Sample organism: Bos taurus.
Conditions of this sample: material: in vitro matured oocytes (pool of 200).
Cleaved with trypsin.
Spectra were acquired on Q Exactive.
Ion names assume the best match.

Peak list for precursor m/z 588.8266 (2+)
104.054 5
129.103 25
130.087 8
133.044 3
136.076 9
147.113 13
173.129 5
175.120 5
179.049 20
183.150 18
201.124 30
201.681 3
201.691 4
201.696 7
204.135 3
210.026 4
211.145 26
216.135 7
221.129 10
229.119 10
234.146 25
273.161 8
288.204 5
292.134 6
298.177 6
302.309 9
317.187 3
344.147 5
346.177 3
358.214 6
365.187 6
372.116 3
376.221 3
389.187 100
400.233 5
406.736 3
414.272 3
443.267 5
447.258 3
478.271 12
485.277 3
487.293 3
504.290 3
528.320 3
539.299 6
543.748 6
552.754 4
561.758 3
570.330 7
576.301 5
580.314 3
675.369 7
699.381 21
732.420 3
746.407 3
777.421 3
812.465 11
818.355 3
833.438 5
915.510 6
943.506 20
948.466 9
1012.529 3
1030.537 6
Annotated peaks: 147.113 y1 +K | 234.146 y2 +S | 365.187 y3 +M | 478.271 y4 +L | 777.421 y7 +LAD | 400.233 b3 +RKD | 699.381 b6 +LAD | 812.465 b7 +L | 406.736 b7++ | 943.506 b8 +M | 1030.537 b9 +S | 129.103 y1-H2O | 130.087 y1-NH3 | 216.135 y2-H2O | 1012.529 b9-H2O | 915.510 a8 | 580.314 p-NH3++ | 104.054 immonium M
Candidate: RKDLADLMSK
ID confidence: 99%
Close rivals: none in contention
PTMs: none | Calculated monoisotopic mass: 1175.6332 Da | Precursor error: +4.6 ppm | Share of listed intensity explained: 31% | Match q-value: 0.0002 | Protein match: NLR family pyrin domain containing 14 (NLRP14, A0A3Q1LRH3) | Residues: 56-65 | Observed mass: 1175.639 Da | Residues whose order the peaks leave open: R1-D3, L4-D6